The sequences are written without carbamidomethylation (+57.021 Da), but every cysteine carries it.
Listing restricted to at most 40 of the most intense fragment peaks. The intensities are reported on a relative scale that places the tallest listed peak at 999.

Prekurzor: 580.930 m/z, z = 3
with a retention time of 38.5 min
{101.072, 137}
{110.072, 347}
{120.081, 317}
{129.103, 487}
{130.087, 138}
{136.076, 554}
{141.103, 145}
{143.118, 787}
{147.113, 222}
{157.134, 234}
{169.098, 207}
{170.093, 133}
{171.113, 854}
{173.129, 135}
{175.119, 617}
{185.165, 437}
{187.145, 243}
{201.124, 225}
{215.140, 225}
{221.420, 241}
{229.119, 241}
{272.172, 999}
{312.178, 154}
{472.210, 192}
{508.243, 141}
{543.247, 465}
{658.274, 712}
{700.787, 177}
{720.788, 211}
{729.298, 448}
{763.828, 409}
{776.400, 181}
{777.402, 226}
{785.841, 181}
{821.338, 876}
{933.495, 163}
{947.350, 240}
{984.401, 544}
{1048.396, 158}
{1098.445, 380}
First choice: VALGGSGTNYYDACHR (secure)
Calculated mass: 1739.7686 Da
Bond coverage: 11 of 15
Protein: 2-phosphoxylose phosphatase 1 (PXYLP1, Q8TE99)
Residues: 462-477
Neutral mass: 1739.768 Da
Residues whose order the peaks leave open: V1-A2, G5-T8
Identified fragments: 175.119 y_1; 312.178 y_2; 472.210 y_3; 543.247 y_4; 658.274 y_5; 821.338 y_6; 984.401 y_7; 1098.445 y_8; 700.787 y_12++; 729.298 y_13++; 785.841 y_14++; 171.113 b_2; 720.788 y_13-NH3++; 143.118 a_2; 110.072 imm(H); 136.076 imm(Y)

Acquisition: Sample origin: Homo sapiens. The sample: material: bladder tissue; method: LC-MS/MS, Q Exactive HF. The fragmentation method was HCD.